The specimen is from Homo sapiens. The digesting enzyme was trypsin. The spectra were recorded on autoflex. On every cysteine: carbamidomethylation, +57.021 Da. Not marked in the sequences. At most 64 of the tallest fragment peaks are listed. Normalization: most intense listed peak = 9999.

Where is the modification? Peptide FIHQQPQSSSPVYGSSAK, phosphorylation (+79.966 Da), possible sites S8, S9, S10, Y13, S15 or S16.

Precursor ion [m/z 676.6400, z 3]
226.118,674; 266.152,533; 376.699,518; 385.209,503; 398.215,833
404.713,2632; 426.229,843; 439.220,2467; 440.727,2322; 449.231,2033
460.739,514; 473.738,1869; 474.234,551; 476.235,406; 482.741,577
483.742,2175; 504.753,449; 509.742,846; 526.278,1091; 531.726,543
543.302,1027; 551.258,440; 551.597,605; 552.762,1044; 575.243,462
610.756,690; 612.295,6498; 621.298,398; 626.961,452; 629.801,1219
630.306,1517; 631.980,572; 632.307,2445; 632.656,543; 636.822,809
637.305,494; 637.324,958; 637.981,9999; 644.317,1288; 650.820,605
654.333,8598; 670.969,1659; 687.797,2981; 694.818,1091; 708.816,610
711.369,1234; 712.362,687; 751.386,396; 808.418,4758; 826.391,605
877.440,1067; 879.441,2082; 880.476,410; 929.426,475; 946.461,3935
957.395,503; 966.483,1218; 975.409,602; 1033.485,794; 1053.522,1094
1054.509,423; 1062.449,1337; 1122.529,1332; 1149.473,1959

The residue carrying it is S10: FIHQQPQSSS[Phospho]PVYGSSAK. Supporting ion data: y9 at 975.409 and b9 at 1053.522. Fit: S10, not S9. Judged by b8^2 at 483.742, b8 at 966.483 and y10 at 1062.449, the fit is to S10 and not to S8. Ion(s) y8^2 at 404.713, y6 at 612.295 and y8 at 808.418: match for S10, no match for Y13.

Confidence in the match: firm
What each peak is:
b5 654.333
y6 612.295
y8 808.418
y13^2 687.797
y8^2 404.713
y9-98^2 439.220
b8^2 483.742
b7 879.441
y5 449.231
y11 1149.473
precursor-17^3 670.969
y10 1062.449
b10-98 1122.529
y7 711.369
b8 966.483
b9 1053.522
b4 526.278
y9-98 877.440
b3 398.215
b10^2 610.756
internal-QP 226.118
b12^2 708.816
y9 975.409
y10-98^2 482.741
y10^2 531.726
y9-18 957.395
b5-17 637.305
y11^2 575.243
b6 751.386